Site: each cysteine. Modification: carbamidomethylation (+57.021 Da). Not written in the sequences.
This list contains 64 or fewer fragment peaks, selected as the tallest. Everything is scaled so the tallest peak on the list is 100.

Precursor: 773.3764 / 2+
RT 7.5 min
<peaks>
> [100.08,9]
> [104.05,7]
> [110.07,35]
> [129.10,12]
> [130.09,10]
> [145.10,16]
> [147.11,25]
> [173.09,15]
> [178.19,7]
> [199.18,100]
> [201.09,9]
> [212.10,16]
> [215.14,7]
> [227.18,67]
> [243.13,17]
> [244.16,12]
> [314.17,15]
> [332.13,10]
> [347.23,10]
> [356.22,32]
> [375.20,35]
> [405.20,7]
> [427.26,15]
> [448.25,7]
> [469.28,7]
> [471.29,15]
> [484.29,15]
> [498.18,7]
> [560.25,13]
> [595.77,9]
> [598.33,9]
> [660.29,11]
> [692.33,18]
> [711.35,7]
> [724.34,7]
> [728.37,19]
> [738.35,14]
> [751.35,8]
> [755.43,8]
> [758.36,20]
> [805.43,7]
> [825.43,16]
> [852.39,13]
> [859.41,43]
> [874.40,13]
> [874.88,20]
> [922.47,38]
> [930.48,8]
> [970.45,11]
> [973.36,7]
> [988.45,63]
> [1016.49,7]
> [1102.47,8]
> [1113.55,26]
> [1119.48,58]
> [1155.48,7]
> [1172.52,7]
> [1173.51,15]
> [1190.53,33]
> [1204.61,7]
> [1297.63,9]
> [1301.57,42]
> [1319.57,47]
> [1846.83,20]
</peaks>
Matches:
1. LLEAMETCNHSLK: firm, 99%
Monoisotopic mass: 1544.7327 Da
Error: +3.6 ppm
Measured neutral mass: 1544.738 Da
Residues whose order the peaks leave open: S11-L12
Fragment matches: 104.05: imm M | 110.07: imm H | 129.10: y1-H2O | 130.09: y1-NH3 | 147.11: y1 | 173.09: int(EA-CO) | 199.18: a2 | 201.09: int(EA) | 215.14: int(LE-CO) | 227.18: b2 | 243.13: int(LE) | 314.17: int(LEA) | 332.13: int(EAM) | 347.23: y3 | 356.22: b3 | 427.26: b4 | 484.29: y4 | 560.25: y9²⁺ | 595.77: y10²⁺ | 598.33: y5 | 660.29: y11²⁺ | 758.36: y6 | 859.41: y7 | 970.45: y8-H2O | 988.45: y8 | 1102.47: y9-NH3 | 1119.48: y9 | 1172.52: y10-H2O | 1173.51: y10-NH3 | 1190.53: y10 | 1301.57: y11-H2O | 1319.57: y11

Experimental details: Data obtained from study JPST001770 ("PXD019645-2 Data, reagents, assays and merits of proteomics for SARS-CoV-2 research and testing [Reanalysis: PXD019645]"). Protease for the digest: trypsin. Data acquired on Orbitrap Fusion Lumos.